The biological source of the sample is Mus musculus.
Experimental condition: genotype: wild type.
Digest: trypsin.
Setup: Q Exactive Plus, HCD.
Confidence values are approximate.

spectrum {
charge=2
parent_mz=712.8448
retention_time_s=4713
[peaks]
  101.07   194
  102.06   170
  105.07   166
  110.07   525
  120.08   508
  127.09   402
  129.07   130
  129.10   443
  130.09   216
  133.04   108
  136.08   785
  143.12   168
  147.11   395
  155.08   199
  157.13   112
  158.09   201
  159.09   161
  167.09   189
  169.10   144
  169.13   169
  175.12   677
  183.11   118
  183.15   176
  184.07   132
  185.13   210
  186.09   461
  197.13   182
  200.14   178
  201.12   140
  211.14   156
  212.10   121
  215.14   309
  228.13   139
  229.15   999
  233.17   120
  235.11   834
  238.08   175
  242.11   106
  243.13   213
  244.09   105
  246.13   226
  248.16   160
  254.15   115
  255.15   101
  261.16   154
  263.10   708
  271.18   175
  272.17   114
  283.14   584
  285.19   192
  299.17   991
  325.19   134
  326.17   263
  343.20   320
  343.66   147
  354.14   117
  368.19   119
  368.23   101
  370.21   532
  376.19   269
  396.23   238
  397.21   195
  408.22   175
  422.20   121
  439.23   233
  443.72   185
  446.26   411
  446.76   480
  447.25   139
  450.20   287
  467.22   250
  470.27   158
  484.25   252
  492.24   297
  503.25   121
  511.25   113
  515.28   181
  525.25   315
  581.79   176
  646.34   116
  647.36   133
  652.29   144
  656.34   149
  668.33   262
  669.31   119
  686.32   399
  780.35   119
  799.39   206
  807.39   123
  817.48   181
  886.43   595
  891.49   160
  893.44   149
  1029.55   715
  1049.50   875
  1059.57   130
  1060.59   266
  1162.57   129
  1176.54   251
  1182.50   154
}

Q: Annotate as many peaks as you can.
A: E immonium (102.06), H immonium (110.07), F immonium (120.08), Y immonium (136.08), y1-17 (158.09), y1 (175.12), a2 (235.11), b2 (263.10), y5(2+) (343.66), b3 (376.19), y7(2+) (443.72), b7(2+) (467.22), y4 (492.24), FIYS internal (511.25), y8(2+) (525.25), y9(2+) (581.79), y5 (686.32), y6 (799.39), y7 (886.43), y8 (1049.50), y9 (1162.57)

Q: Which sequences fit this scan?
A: DFIYSLH[Carbamidomethyl]STER (90%)

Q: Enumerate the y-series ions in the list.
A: y1, y4, y5, y6, y7, y8 and y9.

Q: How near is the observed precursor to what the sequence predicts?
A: Using the theoretical m/z of 712.8439, one obtains an error of +1.3 ppm.